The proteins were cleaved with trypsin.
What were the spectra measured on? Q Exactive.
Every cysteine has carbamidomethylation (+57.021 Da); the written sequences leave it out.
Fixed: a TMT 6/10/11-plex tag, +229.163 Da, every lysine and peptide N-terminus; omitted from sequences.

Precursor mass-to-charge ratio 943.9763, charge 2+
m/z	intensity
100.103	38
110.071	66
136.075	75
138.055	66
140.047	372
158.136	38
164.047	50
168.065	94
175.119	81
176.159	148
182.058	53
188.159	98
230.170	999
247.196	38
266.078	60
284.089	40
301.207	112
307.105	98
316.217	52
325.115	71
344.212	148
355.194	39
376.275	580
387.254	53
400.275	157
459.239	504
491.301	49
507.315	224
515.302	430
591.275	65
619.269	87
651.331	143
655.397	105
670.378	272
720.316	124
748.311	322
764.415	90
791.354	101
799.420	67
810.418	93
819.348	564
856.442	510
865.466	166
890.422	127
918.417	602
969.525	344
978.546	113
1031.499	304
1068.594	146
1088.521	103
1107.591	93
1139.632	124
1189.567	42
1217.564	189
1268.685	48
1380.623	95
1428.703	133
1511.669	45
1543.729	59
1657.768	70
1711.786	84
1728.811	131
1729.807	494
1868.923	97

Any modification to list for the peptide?
No, there is none to report.

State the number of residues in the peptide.
Number of residues: 12.

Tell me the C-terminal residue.
Lysine (K)

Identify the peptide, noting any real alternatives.
- NDCEAVIGEYMK [99%]

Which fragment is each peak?
376.275  y1
507.315  y2
670.378  y3
799.420  y4
856.442  y5
969.525  y6
1068.594  y7
1139.632  y8
1428.703  y10
1543.729  y11
344.212  b1
459.239  b2
619.269  b3
748.311  b4
819.348  b5
918.417  b6
1031.499  b7
1088.521  b8
1217.564  b9
1380.623  b10
1511.669  b11
316.217  a1
591.275  a3
720.316  a4
791.354  a5
890.422  a6
1189.567  a9
136.075  immonium Y
230.170  tag ion

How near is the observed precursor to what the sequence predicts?
The error is +3.2 ppm relative to the theoretical m/z of 943.9733.

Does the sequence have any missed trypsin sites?
None present.

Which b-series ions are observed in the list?
b1, b2, b3, b4, b5, b6, b7, b8, b9, b10 and b11.